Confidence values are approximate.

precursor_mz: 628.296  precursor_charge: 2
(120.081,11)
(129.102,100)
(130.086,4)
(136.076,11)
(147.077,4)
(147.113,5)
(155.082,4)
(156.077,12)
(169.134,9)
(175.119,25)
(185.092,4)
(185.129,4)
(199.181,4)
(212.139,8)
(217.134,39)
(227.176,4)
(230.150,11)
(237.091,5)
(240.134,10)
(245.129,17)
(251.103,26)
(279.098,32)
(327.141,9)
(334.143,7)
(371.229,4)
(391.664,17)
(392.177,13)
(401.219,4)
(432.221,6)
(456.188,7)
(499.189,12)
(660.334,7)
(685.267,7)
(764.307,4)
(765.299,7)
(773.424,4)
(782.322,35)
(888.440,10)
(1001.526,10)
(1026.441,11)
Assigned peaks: 156.077 [y1 +H], 327.141 [y3 +GN], 499.189 [y5 +GD], 685.267 [y6 +W], 782.322 [y7 +P], 391.664 [y7++], 1026.441 [y9 +PF], 230.150 [b2 +TK], 764.307 [y7-H2O], 765.299 [y7-NH3], 212.139 [b2-H2O], 456.188 [int. PWGD], 120.081 [Imm-F]
Likeliest peptide: TKPFPWGDGNH
ID confidence: 0.95
Alternative assignments: nothing close
Mods: none | Calculated monoisotopic mass: 1254.5782 Da | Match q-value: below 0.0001 | Protein match: Cytochrome c oxidase subunit 6A1, mitochondrial (Cox6a1, P43024) | Observed mass: 1254.577 Da

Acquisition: Sample source (organism): Mus musculus. Sample conditions: material: kidney mitochondrial membranes; genotype: Ndufs4 knockout (-/-); health: Leigh syndrome model; time: age 4-5 weeks. Digest: trypsin. Acquisition: HCD on Q Exactive HF.